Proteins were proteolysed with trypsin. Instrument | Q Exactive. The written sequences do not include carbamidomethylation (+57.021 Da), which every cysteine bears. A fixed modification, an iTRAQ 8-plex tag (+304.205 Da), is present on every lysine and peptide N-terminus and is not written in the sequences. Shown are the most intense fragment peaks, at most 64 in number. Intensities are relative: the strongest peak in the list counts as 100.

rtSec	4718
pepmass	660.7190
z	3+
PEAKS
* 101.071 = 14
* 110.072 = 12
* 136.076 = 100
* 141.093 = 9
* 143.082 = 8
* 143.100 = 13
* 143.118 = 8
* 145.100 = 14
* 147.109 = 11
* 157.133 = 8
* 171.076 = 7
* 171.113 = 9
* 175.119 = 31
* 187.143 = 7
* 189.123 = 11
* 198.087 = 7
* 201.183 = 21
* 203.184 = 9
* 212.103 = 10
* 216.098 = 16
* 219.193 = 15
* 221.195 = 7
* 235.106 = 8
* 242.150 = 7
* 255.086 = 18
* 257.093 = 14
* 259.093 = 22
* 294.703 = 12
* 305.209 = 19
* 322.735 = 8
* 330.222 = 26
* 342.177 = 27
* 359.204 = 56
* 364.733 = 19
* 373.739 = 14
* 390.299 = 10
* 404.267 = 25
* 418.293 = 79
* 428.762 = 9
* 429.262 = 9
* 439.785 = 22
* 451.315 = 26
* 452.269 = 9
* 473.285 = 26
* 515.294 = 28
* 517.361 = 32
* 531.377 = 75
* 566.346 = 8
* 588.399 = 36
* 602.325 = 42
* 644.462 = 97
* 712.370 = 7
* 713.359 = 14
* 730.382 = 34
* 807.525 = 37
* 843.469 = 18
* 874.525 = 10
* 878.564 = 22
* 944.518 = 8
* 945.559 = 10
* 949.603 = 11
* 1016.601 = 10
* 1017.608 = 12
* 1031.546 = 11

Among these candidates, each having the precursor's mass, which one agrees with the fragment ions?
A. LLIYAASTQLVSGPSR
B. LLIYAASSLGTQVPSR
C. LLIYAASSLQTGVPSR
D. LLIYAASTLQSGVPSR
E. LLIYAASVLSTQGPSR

Answer: D (LLIYAASTLQSGVPSR). Per candidate, the matched b and y ions number 12 for A, 10 for B, 11 for C, 14 for D and 10 for E.

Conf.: almost certain
Assigned peaks:
ion	m/z
imm Y	136.076
b(3)	644.462
b(1)	418.293
b(2)	531.377
y(3)	359.204
y(6)	602.325
b(4)	807.525
y(7)	730.382
y(1)	175.119
y(5)	515.294
y(3)-NH3	342.177
b(5)	878.564
y(8)	843.469
QS internal	216.098
imm Q	101.071
y(7)-NH3	713.359
b(6)	949.603
y(10)	1031.546
a(1)	390.299
y(9)	944.518
YA internal	235.106
AA internal	143.082
QS-H2O internal	198.087
y(7)-H2O	712.370
LQ internal	242.150